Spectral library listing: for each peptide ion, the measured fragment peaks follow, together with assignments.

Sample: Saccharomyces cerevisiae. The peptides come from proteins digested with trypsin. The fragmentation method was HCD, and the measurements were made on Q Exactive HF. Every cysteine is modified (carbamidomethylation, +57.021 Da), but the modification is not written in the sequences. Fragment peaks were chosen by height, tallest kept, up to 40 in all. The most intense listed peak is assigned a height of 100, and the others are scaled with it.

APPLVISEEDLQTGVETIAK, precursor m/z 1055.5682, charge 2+
141.102 58 = a2, 147.113 8 = y1,
169.097 46 = b2, 183.149 8 = internal PL-CO,
211.144 17 = internal PL, 218.150 19 = y2,
266.150 36 = b3, 308.196 23 = internal PPL,
310.212 16 = internal PLV, 331.235 8 = y3,
351.239 22 = a4, 379.231 53 = b4,
407.265 45 = internal PPLV, 432.282 16 = y4,
450.308 26 = a5, 478.303 100 = b5,
520.350 25 = internal PPLVI, 561.324 21 = y5,
563.391 14 = a6, 591.387 55 = b6,
660.402 10, 678.421 9 = b7,
717.415 22 = y7, 807.463 12 = b8,
818.462 32 = y8, 929.497 8 = y9-NH3,
936.504 7 = b9, 946.522 16 = y9,
1020.050 53 = y19++, 1051.531 10 = b10,
1059.605 25 = y10, 1174.634 19 = y11,
1303.673 29 = y12, 1432.721 27 = y13,
1501.739 7 = y14-H2O, 1519.750 85 = y14,
1614.836 7 = y15-H2O, 1632.835 77 = y15,
1731.907 24 = y16, 1942.050 37 = y18
Conf.: secure